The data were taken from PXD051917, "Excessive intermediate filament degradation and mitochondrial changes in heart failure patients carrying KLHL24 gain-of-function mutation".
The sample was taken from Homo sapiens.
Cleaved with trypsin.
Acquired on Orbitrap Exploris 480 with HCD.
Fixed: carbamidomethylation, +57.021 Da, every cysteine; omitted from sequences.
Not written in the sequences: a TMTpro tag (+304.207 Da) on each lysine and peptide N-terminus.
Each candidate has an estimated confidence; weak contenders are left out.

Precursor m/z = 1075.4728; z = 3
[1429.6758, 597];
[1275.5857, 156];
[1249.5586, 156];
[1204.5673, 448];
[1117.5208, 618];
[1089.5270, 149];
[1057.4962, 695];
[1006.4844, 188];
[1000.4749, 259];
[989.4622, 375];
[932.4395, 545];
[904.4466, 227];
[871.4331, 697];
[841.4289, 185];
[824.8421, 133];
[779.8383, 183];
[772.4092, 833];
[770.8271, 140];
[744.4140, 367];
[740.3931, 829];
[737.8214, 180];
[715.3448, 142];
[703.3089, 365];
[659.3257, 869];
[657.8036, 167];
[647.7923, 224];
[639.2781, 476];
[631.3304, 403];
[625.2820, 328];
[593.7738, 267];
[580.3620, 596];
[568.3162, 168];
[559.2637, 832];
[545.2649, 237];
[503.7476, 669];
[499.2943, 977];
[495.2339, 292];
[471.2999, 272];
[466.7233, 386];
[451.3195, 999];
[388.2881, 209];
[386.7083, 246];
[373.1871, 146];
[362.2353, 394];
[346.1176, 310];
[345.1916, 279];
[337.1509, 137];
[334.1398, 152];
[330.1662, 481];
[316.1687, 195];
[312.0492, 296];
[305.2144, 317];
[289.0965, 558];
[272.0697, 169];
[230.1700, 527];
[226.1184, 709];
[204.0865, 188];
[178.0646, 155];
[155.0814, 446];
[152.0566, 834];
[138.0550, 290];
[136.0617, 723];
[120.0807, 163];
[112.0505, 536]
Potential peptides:
1. GHCLCGQCQCTEPGAFGEMCEK, very strong
PTMs: only the fixed ones
Molecular formula: C118[13C]14H208N34[15N]4O43S6
Calculated mass: 3223.3933 Da
Error: +1.0 ppm
Matched intensity: 70%
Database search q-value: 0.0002
Protein's organism: Homo sapiens
Measured neutral mass: 3223.397 Da
Residues the ladder does not order: C10-E12, P13-A15
Identified fragments: 451.3195: y1+, 499.2943: b2+, 659.3257: b3+, 772.4092: b4+, 559.2637: b7++, 740.3931: y3+, 226.1184: PGA internal, 871.4331: y4+, 1057.4962: y6+, 1117.5208: b7+, 1429.6758: y10+, 580.3620: y2+, 289.0965: QC internal, 932.4395: b5+, 330.1662: b3++, 639.2781: b8++, 1204.5673: y7+, 155.0814: PG internal, 631.3304: a3+, 362.2353: b1+, 466.7233: b5++, 989.4622: b6+, 744.4140: a4+, 703.3089: b9++, 305.2144: tag ion, 346.1176: CGQ internal, 495.2339: b6++, 471.2999: a2+, 1000.4749: y5+, 386.7083: b4++, 904.4466: a5+, 657.8036: y9-H2O++, 120.0807: imm. F, 334.1398: FGE internal, 1089.5270: a7+, 373.1871: PGAF internal, 715.3448: y10++, 824.8421: b11-H2O++